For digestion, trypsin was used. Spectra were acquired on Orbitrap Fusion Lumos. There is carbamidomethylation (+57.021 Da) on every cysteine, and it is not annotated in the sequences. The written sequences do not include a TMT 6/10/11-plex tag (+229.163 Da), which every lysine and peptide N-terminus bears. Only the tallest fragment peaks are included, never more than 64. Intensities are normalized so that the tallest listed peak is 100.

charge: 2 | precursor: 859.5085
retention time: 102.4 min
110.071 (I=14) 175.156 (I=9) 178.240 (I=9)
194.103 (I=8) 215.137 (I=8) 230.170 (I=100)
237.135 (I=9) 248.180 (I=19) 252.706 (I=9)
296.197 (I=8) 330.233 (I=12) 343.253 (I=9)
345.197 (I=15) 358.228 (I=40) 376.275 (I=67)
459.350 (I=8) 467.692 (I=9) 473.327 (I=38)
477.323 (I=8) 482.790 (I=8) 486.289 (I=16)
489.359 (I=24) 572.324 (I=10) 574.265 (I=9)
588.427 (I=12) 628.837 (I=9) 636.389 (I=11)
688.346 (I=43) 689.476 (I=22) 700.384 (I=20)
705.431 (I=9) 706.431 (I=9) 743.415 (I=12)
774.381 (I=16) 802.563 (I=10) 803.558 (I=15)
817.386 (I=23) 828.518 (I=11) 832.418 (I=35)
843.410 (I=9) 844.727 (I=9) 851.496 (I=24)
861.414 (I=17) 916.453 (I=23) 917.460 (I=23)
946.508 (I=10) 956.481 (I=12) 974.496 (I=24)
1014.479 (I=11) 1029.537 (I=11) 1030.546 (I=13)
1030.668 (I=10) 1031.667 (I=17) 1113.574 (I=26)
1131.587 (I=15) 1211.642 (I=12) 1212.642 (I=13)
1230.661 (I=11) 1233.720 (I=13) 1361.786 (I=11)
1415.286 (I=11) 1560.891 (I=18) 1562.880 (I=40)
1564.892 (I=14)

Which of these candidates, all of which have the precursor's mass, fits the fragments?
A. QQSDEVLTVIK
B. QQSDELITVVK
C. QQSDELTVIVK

Answer: A (QQSDEVLTVIK).

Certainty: 99%
Ions assigned:
- cleaved tag, 230.170
- a1, 330.233
- b1, 358.228
- y1, 376.275
- b2, 486.289
- y2, 489.359
- y3, 588.427
- b4, 688.346
- y4, 689.476
- y5, 802.563
- b5, 817.386
- b6, 916.453
- b6 M+1, 917.460
- b7, 1029.537
- b7 M+1, 1030.546
- y7, 1030.668
- b9-H2O, 1211.642
- b9-H2O M+1, 1212.642